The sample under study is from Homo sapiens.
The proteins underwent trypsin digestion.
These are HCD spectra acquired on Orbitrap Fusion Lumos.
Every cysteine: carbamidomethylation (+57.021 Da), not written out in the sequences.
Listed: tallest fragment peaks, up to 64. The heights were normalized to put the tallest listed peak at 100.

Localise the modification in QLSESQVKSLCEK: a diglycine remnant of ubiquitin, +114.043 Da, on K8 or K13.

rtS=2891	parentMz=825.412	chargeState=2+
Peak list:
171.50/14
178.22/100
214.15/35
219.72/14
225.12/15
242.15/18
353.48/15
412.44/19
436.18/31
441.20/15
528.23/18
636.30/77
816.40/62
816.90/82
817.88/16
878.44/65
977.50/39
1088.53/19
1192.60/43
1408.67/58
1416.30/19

K8 accounts for y3 at 436.18 and y5 at 636.30, which K13 cannot do. Modified at K8: QLSESQVK[GG]SLCEK.

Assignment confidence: 99%
Matched peaks: 214.15 is a2; 225.12 is b2-NH3; 242.15 is b2; 436.18 is y3; 441.20 is b4-NH3; 528.23 is b5-NH3; 636.30 is y5; 816.40 is precursor-H2O 2+; 816.90 is precursor-NH3 2+; 878.44 is y6; 977.50 is y7; 1088.53 is y8-NH3; 1192.60 is y9; 1408.67 is y11